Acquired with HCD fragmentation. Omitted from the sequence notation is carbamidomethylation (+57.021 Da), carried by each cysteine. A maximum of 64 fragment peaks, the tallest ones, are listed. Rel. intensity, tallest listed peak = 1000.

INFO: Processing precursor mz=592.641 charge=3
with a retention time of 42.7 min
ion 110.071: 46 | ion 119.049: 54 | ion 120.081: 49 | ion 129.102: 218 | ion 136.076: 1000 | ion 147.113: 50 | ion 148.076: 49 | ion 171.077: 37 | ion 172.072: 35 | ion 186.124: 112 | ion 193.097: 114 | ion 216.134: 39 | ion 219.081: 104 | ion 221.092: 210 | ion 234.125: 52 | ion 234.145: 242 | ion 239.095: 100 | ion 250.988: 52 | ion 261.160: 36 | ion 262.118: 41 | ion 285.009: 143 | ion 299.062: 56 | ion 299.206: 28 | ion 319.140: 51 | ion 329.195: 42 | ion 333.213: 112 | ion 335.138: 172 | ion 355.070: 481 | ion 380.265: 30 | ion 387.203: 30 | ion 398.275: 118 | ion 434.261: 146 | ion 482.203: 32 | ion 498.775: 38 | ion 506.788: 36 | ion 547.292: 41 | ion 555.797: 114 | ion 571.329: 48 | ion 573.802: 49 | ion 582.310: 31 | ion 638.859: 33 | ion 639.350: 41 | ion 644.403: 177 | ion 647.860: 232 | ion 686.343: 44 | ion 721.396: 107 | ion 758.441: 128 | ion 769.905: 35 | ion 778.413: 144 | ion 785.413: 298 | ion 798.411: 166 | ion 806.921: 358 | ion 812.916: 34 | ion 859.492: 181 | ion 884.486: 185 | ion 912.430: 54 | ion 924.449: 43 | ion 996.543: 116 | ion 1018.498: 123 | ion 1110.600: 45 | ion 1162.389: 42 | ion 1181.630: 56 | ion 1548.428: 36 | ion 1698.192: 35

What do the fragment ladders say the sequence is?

A precursor at m/z 592.641 with charge 3+ means a neutral mass of 1774.901 Da.

y ions, from the C-terminus, starting at water plus a proton (19.018):
y1 147.113: +128.095 = K
y2 234.145: +87.032 = S
y3 333.213: +99.068 = V
y4 434.261: +101.048 = T
y6 644.403: +210.142 = a gap consistent with L/I + P
y7 758.441: +114.038 = N
y8 859.492: +101.051 = T
y9 996.543: +137.051 = H
y10 1110.600: +114.057 = N
y11 1181.630: +71.030 = A
Whole peptide (MH+) minus the last y ion: 594.28 = an open gap

From a start of one proton (1.007), the b ions read from the N-terminal end:
b2 221.092: +220.085 = a gap consistent with G + Y
b3 335.138: +114.046 = N
b4 482.203: +147.065 = F

Across the two ladders, b 482.203 to the complement of y 1181.630: 113.08 = L/I

Putting the steps together: (220.085 Da)NFLANHTN(210.142 Da)TVSK. This is not a full sequence. Each L may be isoleucine.

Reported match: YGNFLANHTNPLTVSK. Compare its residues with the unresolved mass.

The gap of 220.085 is YG, calculated 220.085.
The gap of 210.142 is PL, calculated 210.137.
Calculated mass 1774.900 Da; observed 1774.901 Da.

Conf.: secure
Explained peaks: 110.07 (immonium H) | 120.08 (immonium F) | 129.10 (y1-H2O) | 136.08 (immonium Y) | 147.11 (y1) | 172.07 (int. GN) | 193.10 (a2) | 216.13 (y2-H2O) | 221.09 (b2) | 234.13 (int. NF-CO) | 234.15 (y2) | 261.16 (int. FL) | 262.12 (int. NF) | 319.14 (int. GNF) | 333.21 (y3) | 335.14 (b3) | 434.26 (y4) | 482.20 (b4) | 498.78 (y9^2+) | 547.29 (y10-NH3^2+) | 555.80 (y10^2+) | 582.31 (y11-H2O^2+) | 638.86 (y12-H2O^2+) | 639.35 (y12-NH3^2+) | 644.40 (y6) | 647.86 (y12^2+) | 721.40 (y13^2+) | 758.44 (y7) | 769.91 (y14-NH3^2+) | 778.41 (y14^2+) | 798.41 (y15-NH3^2+) | 806.92 (y15^2+) | 859.49 (y8) | 996.54 (y9) | 1110.60 (y10) | 1181.63 (y11)